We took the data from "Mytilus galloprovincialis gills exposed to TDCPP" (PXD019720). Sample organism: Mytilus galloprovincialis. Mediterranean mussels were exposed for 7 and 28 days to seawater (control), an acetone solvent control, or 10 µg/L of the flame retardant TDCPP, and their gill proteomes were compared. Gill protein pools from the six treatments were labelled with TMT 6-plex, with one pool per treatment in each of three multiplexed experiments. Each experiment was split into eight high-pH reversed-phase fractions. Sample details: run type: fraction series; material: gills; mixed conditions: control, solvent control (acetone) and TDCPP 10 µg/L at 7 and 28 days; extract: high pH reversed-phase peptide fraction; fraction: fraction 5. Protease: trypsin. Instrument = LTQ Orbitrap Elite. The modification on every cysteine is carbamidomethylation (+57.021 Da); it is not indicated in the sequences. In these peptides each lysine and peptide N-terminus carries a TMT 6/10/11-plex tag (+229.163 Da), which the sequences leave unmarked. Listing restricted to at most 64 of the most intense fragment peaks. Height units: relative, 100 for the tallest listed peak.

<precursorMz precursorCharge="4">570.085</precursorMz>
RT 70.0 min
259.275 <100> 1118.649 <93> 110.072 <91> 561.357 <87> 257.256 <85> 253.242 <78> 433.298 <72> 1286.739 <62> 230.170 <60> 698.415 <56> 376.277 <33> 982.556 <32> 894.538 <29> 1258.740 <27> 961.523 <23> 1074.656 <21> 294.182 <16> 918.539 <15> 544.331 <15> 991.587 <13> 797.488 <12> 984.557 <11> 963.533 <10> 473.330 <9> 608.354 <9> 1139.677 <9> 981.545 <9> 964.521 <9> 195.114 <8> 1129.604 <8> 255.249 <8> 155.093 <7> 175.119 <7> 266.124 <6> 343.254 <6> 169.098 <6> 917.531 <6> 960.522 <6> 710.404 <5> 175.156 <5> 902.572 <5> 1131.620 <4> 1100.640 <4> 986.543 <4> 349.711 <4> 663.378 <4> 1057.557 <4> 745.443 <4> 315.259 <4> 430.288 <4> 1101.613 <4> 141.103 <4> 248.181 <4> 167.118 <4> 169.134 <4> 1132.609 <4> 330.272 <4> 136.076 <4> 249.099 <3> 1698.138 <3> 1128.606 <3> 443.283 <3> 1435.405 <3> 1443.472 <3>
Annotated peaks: 110.072 -> imm(H); 141.103 -> int PA-CO; 167.118 -> int PP-CO; 169.098 -> int PA; 195.114 -> int PP; 230.170 -> whole tag; 266.124 -> int HQ; 294.182 -> int PPV; 315.259 -> a1; 343.254 -> b1; 349.711 -> y4^2+; 376.277 -> y1; 433.298 -> y2; 544.331 -> y3-NH3; 561.357 -> y3; 608.354 -> b7^2+; 698.415 -> y4; 797.488 -> y5; 894.538 -> y6; 902.572 -> b4; 991.587 -> y7; 1100.640 -> b6-H2O; 1101.613 -> b6-NH3; 1118.649 -> b6; 1258.740 -> a8; 1286.739 -> b8
Interpretation: LKSDTDPAPPVHQGK (confidence 99%)
PTMs: only the fixed ones
Calculated monoisotopic mass: 2276.3097 Da
Share of listed intensity explained: 58%
Bonds covered: 11 of 14
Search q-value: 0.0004
Protein's organism: Mytilus galloprovincialis
Neutral mass: 2276.311 Da
Order not fixed by the main ion series: K2-D4, T5-D6